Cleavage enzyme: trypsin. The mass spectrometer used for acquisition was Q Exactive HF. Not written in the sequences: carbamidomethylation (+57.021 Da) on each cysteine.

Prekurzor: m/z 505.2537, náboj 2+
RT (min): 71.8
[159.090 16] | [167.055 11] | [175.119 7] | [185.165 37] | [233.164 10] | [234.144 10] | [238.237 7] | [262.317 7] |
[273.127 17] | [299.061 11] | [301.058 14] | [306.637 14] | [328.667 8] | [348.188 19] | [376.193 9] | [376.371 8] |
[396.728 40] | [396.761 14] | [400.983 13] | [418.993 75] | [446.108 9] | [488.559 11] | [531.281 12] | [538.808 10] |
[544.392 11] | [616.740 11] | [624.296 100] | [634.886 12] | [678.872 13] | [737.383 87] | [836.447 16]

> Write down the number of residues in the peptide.
Number of residues: 8.

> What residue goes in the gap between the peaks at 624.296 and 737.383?
Between the peaks lies a gap of 113.087, matching leucine or isoleucine (L/I), for which the residue mass is 113.084.

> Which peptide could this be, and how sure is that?
[Acetyl]-MVIFENSK
Certainty: very strong
Could also be: n/a

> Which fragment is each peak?
y2+ at 234.144; b2+ at 273.127; y3+ at 348.188; y5+ at 624.296; y6+ at 737.383; y7+ at 836.447

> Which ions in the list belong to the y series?
y2, y3, y5, y6 and y7.

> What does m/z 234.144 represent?
The ion y2+ accounts for m/z 234.144: the last 2 residues (SK), charge 1+.

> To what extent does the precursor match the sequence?
Theoretical m/z 505.2548; mass error -2.1 ppm.